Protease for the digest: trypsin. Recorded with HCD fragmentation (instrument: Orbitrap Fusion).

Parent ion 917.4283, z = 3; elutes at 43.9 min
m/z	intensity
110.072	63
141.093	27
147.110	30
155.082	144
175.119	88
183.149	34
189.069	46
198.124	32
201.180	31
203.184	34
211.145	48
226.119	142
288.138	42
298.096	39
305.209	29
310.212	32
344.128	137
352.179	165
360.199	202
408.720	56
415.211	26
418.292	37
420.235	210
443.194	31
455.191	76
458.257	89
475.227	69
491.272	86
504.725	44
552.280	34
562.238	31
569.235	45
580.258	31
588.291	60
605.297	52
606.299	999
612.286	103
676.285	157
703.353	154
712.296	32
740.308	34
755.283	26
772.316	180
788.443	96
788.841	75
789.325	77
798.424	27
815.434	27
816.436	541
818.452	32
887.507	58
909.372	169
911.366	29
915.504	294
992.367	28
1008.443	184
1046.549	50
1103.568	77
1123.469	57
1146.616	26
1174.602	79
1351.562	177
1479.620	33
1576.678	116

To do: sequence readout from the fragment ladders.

The uncharged mass of the precursor at m/z 917.4283 (3+) is 2749.263 Da.

y fragments, read from the C-terminus, starting with one water and one proton (19.018):
y1 175.119: +156.101 = R
y3 360.199: +185.080 = maybe A + N, or G + Q; order not shown
y4 475.227: +115.028 = D
y5 612.286: +137.059 = H
y6 772.316: +160.030 = C(+57.02)
y7 909.372: +137.056 = H
y8 1008.443: +99.071 = V
y9 1123.469: +115.026 = D
y11 1351.562: +228.093 = maybe D + L/I, or E + V, or M + P, or N + N; order not shown
y 1479.620: +128.058 = maybe Q, or A + G; order not shown
y 1576.678: +97.058 = P
Taking the last y ion from MH+ leaves 1173.59 = residues left unassigned

With a proton (1.007) as the starting point, the b ladder from the N-terminus reads:
b1 420.235: +419.228 = D with the terminal +304.21
b2 491.272: +71.037 = A
b3 606.299: +115.027 = D
b4 703.353: +97.054 = P
b5 816.436: +113.083 = L/I
b6 915.504: +99.068 = V
b7 1046.549: +131.045 = M
b8 1103.568: +57.019 = G
b9 1174.602: +71.034 = A

Reading, N- to C-terminus: [iTRAQ8plex]-DADPLVMGAP(128.058 Da)(228.093 Da)DVHC[Carbamidomethyl]HD(185.080 Da)R (unresolved stretches are given as masses). Mass does not tell L from I, so L stands for either.

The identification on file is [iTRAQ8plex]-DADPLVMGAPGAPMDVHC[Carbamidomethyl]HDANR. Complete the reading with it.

The gap of 128.058 is GA, calculated 128.059.
The gap of 228.093 is PM, calculated 228.093.
The gap of 185.080 is AN, calculated 185.080.
Total: 2749.268 Da calculated, 2749.263 Da from the precursor.

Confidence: 0.99
Peak annotations: b3 (606.299), b5 (816.436), b6 (915.504), b1 (420.235), y3 (360.199), y8 (1008.443), y6 (772.316), y11 (1351.562), y7 (909.372), y11 2+ (676.285), b4 (703.353), int. PG (155.082), int. GAP (226.119), int. PMD (344.128), y14 (1576.678), y5 (612.286), a5 (788.443), y1 (175.119), b2 (491.272), b9 (1174.602), b8 (1103.568), y7 2+ (455.191), y14 2+ (788.841), y4 (475.227), imm(H) (110.072), b3-H2O (588.291), y9 (1123.469), b7 (1046.549), int. PL (211.145), int. MG (189.069), int. PGAPMD (569.235), y8 2+ (504.725), int. VMG (288.138), int. HC[Carbamidomethyl] (298.096), int. PL-CO (183.149), y13 2+ (740.308), y13 (1479.620), int. PLV (310.212), int. PMDV (443.194), int. PMDVH (580.258), y9 2+ (562.238), b5-H2O (798.424), y6-NH3 (755.283), a9 (1146.616)